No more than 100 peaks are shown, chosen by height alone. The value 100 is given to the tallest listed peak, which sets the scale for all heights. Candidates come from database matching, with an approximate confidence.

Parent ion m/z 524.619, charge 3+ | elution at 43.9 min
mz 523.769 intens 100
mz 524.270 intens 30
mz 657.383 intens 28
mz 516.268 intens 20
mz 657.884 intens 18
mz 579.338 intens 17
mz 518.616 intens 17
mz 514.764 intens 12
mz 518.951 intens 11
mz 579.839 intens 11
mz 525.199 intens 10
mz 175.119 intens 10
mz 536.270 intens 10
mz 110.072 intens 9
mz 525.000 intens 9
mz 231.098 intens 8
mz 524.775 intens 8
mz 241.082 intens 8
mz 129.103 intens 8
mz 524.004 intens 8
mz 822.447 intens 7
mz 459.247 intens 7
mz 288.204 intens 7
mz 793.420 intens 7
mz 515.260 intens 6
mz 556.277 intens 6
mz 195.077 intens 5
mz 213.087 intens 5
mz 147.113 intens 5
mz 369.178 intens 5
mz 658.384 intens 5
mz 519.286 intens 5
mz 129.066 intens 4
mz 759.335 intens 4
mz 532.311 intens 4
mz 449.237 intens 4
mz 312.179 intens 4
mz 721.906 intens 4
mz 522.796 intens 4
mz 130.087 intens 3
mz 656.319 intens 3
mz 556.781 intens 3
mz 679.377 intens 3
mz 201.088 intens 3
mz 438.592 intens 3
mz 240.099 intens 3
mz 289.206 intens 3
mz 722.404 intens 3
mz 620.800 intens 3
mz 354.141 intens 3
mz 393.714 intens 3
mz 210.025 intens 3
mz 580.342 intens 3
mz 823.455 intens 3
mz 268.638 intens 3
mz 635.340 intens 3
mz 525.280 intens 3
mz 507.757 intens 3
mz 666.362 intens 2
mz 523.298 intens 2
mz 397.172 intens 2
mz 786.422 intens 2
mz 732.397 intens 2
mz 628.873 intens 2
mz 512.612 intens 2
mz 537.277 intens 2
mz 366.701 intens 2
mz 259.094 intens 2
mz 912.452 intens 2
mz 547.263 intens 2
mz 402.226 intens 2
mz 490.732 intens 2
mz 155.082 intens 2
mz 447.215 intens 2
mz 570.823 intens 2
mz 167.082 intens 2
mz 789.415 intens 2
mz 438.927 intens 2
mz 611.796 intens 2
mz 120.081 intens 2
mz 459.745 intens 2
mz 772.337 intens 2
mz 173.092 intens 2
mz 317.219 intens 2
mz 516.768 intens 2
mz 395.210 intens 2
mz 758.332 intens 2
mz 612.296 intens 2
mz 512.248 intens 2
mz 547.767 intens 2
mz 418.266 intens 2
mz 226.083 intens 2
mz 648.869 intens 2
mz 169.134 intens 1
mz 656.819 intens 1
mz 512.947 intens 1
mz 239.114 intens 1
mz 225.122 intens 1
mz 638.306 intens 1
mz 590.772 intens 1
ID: EEGVLRVGPVSHHR (firm)
PTMs: none; Elemental formula: C67H110N24O20; Intensity explained: 39%; Bond coverage: 12 of 13; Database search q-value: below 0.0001; Protein: Dolichyl-diphosphooligosaccharide--protein glycosyltransferase 48 kDa subunit (Ddost, O54734); Protein's organism: Mus musculus; Measured neutral mass: 1570.835 Da; Residues the ladder does not order: R6-V7
Peak identities: 110.07 = immonium H, 155.08 = int. GP, 175.12 = y1+, 225.12 = y3++, 231.10 = a2+, 241.08 = b2-H2O+, 259.09 = b2+, 268.64 = y4++, 312.18 = y2+, 366.70 = y6++, 395.21 = y7++, 397.17 = b4-H2O+, 438.59 = y12+++, 438.93 = y12+++ 13C, 449.24 = y3+, 518.62 = parent-H2O+++, 518.95 = parent-H2O+++ 13C, 519.29 = parent-H2O+++ 13C2, 522.80 = y9++, 523.30 = y9++ 13C, 536.27 = y4+, 537.28 = y4+ 13C, 570.82 = y10-NH3++, 579.34 = y10++, 579.84 = y10++ 13C, 580.34 = y10++ 13C2, 628.87 = y11++, 635.34 = y5+, 648.87 = y12-NH3++, 657.38 = y12++, 657.88 = y12++ 13C, 658.38 = y12++ 13C2, 666.36 = b6-H2O+, 721.91 = y13++, 722.40 = y13++ 13C, 732.40 = y6+, 786.42 = parent++, 789.42 = y7+, 822.45 = b8-H2O+, 823.46 = b8-H2O+ 13C

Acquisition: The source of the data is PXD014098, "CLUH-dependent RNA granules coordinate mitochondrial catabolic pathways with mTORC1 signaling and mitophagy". The origin of the sample is Mus musculus. Proteins extracted in 4% SDS, acetone precipitated, reduced/alkylated, LysC/trypsin digested, SDB-RPS StageTip desalted; Easy nLC 1000 with 50 cm C18 column, 240 min gradient, Q Exactive Plus DDA top10 HCD; MaxQuant LFQ. Sample conditions: material: primary hepatocytes; genotype: liver-specific Cluh knockout. The protein sample was treated with trypsin for digestion. The experiment used HCD for fragmentation.